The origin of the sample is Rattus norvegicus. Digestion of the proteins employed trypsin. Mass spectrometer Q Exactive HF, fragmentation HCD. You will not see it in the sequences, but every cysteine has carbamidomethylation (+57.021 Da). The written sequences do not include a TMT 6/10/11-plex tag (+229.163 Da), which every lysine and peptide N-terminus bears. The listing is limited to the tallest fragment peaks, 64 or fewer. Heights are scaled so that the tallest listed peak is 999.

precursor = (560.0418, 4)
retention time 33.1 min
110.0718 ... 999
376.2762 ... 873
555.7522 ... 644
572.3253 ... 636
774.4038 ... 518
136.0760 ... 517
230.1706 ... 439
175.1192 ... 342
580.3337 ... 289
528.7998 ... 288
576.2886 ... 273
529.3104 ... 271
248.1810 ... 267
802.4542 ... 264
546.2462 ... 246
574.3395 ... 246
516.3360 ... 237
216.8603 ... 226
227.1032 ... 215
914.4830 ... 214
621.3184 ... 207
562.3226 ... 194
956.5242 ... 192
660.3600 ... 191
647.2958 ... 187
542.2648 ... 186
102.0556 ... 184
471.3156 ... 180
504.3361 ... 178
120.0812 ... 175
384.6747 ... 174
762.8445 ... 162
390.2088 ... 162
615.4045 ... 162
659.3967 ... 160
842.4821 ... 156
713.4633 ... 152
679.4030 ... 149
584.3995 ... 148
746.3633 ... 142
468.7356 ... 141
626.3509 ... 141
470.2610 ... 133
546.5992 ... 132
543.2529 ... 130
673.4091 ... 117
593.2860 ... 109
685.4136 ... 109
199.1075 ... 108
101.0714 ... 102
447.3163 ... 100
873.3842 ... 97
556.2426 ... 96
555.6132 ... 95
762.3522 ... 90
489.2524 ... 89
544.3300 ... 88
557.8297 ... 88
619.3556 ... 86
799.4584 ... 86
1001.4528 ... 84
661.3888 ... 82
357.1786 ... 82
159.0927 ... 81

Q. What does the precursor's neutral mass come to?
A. By the relation M = (m/z − 1.00728) × 4, M is 2236.138 Da.

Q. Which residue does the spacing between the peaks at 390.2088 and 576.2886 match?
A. The gap is 186.0798, which matches tryptophan (W), residue mass 186.0793.

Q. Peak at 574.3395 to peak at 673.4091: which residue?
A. Difference 99.0696, in line with valine (V) (residue mass 99.0684).

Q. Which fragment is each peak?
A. y1 +R at 175.12 | y3 +SQ at 390.21 | y4 +W at 576.29 | y5(2+) +H at 357.18 | y6 +C at 873.38 | y7 +Q at 1001.45 | y9(2+) +AI at 593.29 | b4 at 574.34 | b5 +V at 673.41 | b6 +E at 802.45 | b7(2+) +H at 470.26 | b9(2+) +LA at 562.32 | immonium Q at 101.07 | immonium E at 102.06 | immonium H at 110.07 | immonium W at 159.09 | cleaved tag at 230.17

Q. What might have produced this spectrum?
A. AATTVEHLAIQCHWSQR
Assignment confidence: 0.99
Not ruled out: n/a